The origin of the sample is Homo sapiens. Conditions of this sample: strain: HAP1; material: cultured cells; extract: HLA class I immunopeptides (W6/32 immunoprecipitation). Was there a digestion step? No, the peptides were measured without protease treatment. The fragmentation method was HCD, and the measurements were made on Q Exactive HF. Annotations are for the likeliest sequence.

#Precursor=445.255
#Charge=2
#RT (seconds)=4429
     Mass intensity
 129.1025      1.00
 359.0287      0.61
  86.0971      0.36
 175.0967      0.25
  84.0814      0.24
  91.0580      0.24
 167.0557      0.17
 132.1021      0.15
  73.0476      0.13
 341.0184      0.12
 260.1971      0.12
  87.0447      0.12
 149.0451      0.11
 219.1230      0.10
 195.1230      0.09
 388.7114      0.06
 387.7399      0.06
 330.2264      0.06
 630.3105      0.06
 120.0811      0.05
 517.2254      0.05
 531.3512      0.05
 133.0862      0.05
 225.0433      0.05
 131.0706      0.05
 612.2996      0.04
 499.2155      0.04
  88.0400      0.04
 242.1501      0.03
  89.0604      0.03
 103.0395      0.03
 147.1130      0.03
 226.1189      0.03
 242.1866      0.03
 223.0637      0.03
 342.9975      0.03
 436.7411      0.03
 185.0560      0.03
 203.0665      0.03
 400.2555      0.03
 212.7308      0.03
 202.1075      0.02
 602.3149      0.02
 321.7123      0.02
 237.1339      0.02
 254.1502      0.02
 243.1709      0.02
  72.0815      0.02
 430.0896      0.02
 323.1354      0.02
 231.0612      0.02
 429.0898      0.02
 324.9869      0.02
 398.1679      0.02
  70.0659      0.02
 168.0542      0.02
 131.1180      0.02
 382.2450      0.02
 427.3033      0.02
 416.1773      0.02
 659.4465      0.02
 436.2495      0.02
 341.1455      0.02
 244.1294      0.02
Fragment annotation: 132.1021 (y1), 260.1971 (y2), 531.3512 (y5), 659.4465 (y6), 330.2264 (y6^2+), 387.7399 (y7^2+), 231.0612 (b2), 416.1773 (b4), 517.2254 (b5), 630.3105 (b6), 242.1866 (y2-18), 243.1709 (y2-17), 321.7123 (y6-17^2+), 341.1455 (b3-18), 398.1679 (b4-18), 499.2155 (b5-18), 612.2996 (b6-18), 88.0400 (a1), 203.0665 (a2), 602.3149 (a6), 436.2495 (p-18^2+), 436.7411 (p-17^2+), 400.2555 (int(KGTI)), 84.0814 (K-17 immonium), 86.0971 (L/I immonium)
Peptide matches:
#1 DDKGTIKL, 99%
Theoretical neutral mass: 888.4916 Da
Matched intensity: 29%
Cleavages seen: 7 of 7
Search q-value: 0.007
Protein: Cyclin-dependent kinase 1 (CDK1, P06493)
Location: 137-144
Observed mass: 888.495 Da